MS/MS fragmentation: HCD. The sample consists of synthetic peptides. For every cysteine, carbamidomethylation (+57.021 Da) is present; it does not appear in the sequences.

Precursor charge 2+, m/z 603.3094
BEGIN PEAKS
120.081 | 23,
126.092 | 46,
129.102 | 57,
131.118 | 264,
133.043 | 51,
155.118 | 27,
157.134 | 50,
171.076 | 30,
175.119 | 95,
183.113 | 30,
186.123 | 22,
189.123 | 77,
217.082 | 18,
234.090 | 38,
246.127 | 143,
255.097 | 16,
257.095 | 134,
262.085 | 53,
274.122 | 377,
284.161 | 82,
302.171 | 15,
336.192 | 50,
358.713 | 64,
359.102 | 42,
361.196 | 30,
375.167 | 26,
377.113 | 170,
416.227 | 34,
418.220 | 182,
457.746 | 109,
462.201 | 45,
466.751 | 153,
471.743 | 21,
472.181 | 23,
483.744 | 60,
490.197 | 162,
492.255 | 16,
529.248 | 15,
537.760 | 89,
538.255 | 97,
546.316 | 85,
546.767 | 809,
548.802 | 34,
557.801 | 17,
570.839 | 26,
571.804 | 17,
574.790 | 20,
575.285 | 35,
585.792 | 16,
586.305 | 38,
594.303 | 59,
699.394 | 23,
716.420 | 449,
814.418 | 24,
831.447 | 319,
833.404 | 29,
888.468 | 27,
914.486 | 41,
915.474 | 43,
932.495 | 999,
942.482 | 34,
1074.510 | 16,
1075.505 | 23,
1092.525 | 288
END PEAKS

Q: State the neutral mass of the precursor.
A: 1204.604 Da, calculated as (m/z − 1.00728) × 2.

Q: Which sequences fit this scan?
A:
#1 ICTDIGKGWR, near certain

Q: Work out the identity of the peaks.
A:
- imm(C(cam)), 133.04
- y1, 175.12
- int GK, 186.12
- int TD, 217.08
- int CT-CO, 234.09
- a2, 246.13
- int CT, 262.09
- b2, 274.12
- y5 2+, 302.17
- y6 2+, 358.71
- int CTD-H2O, 359.10
- y2, 361.20
- b3, 375.17
- int CTD, 377.11
- y7 2+, 416.23
- y3, 418.22
- y8-H2O 2+, 457.75
- a4, 462.20
- y8 2+, 466.75
- b4-H2O, 472.18
- b4, 490.20
- y9-H2O 2+, 537.76
- y9-NH3 2+, 538.26
- y4, 546.32
- y9 2+, 546.77
- y5-NH3, 586.31
- p-H2O 2+, 594.30
- y6-NH3, 699.39
- y6, 716.42
- y7-NH3, 814.42
- y7, 831.45
- y8-H2O, 914.49
- y8-NH3, 915.47
- y8, 932.50
- y9-H2O, 1074.51
- y9-NH3, 1075.51
- y9, 1092.53